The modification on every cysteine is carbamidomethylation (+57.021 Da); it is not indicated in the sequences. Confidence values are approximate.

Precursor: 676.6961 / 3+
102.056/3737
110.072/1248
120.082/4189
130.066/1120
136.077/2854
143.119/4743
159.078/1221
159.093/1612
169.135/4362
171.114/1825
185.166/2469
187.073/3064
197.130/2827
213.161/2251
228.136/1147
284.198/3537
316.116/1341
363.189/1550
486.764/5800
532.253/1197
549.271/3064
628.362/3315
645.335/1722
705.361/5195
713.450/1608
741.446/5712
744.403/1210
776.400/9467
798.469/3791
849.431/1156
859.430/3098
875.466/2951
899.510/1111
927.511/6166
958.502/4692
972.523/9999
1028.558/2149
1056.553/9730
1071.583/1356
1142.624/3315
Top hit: VRVSWLGEEPVAGVWSEK [0.99]
Modified residues: none; Formula: C93H142N24O27; Monoisotopic mass: 2027.0476 Da; Precursor error: +9.3 ppm; Backbone bonds with an ion: 10 of 17; Protein: Glutamate-rich WD repeat-containing protein 1 (GRWD1, Q9BQ67); Neutral mass: 2027.066 Da
Assignments: 102.056 = imm(E), 120.082 = b2-NH3 2+, 143.119 = LG-CO internal, 159.078 = GE-CO internal, 159.093 = imm(W), 169.135 = PV-CO internal, 171.114 = LG internal, 187.073 = GE internal, 197.130 = PV internal, 228.136 = VAG internal, 316.116 = GEE internal, 363.189 = y3, 486.764 = y9 2+, 549.271 = y4, 628.362 = b5, 705.361 = y6, 713.450 = a6, 741.446 = b6, 776.400 = y7, 798.469 = b7, 875.466 = y8, 899.510 = a8, 927.511 = b8, 972.523 = y9, 1028.558 = a9, 1056.553 = b9

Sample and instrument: Material from Homo sapiens was analysed. The sample: extract: whole proteome; method: triplex SILAC (light/medium/heavy), basic reversed-phase fractionation, Q Exactive; silac mix: light DMSO, medium lenalidomide 1 uM, heavy lenalidomide 10 uM; fraction: 16. Digested with trypsin. Acquired with HCD fragmentation.